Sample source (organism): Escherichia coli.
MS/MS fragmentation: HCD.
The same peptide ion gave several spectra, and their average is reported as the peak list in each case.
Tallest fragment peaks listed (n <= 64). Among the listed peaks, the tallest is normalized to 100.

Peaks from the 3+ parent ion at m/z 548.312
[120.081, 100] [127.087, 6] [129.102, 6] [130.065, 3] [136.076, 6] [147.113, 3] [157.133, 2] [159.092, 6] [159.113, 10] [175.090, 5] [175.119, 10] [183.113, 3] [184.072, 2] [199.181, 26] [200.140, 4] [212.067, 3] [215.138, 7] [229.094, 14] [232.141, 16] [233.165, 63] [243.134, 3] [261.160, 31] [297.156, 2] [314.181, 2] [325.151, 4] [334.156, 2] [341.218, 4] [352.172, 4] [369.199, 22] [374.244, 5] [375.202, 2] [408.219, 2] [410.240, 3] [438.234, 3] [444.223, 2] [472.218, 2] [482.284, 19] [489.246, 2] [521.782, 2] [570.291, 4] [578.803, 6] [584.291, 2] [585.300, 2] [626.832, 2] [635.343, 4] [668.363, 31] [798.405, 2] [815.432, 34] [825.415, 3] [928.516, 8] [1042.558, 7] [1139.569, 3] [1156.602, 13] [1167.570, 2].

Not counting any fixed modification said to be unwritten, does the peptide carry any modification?
No, none to report.

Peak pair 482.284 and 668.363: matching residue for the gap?
The distance between the peaks is 186.079, which fits the residue mass of tryptophan (W), 186.079.

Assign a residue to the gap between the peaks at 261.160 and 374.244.
Taking the difference yields 113.084, in agreement with leucine or isoleucine (L/I), residue mass 113.084.

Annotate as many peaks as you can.
120.081 immonium F
159.092 immonium W
175.119 y1
229.094 int(NN)
232.141 y2
233.165 a2
261.160 b2
334.156 int(FW)
341.218 int(LIN)
352.172 y3-NH3
369.199 y3
374.244 b3
375.202 int(NLF)
408.219 y6(2+)
482.284 y4
489.246 int(NNLF)
521.782 y8(2+)
570.291 y9-NH3(2+)
578.803 y9(2+)
584.291 int(FWLH)
626.832 y10-NH3(2+)
635.343 y10(2+)
668.363 y5
798.405 y6-NH3
815.432 y6
928.516 y7
1042.558 y8
1139.569 y9-NH3
1156.602 y9

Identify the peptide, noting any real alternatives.
FLLINNLFWLHGR, probability 0.99

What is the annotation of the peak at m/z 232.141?
m/z: 232.141 | Ion: y2 | Description: the last 2 residues (GR), charge 1+